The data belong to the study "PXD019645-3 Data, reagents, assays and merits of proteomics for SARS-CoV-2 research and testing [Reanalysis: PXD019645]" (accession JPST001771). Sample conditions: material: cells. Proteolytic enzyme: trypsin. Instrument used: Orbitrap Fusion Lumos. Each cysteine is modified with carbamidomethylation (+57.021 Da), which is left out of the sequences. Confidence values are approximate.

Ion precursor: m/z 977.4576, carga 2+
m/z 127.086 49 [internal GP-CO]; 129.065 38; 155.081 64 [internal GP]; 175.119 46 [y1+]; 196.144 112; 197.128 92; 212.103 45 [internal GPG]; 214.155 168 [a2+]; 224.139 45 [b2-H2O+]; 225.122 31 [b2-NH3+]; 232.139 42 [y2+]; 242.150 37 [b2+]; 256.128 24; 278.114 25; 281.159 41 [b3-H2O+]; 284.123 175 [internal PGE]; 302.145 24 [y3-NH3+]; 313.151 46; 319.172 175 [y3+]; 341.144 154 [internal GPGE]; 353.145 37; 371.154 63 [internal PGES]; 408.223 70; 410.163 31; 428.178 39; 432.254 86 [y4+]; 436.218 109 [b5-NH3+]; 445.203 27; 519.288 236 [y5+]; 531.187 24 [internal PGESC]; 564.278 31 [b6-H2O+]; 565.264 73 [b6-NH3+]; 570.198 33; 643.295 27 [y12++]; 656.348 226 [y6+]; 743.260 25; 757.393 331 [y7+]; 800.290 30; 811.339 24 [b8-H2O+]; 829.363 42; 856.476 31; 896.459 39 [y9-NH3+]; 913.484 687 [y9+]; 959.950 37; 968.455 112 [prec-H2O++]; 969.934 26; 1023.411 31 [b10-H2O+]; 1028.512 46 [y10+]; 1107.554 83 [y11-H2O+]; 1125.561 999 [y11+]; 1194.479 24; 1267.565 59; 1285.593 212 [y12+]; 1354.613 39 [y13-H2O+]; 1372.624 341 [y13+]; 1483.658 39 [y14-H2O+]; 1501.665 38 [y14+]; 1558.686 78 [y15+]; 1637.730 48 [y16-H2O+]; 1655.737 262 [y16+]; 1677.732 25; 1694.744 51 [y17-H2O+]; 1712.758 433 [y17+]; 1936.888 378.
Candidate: QIGPGESCPDGVTHSISGR - 0.99
Mods: only the fixed ones
Molecular formula: C79H128N26O30S
Monoisotopic mass: 1952.9010 Da
Mass error: -0.2 ppm
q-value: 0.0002
Precursor neutral mass: 1952.901 Da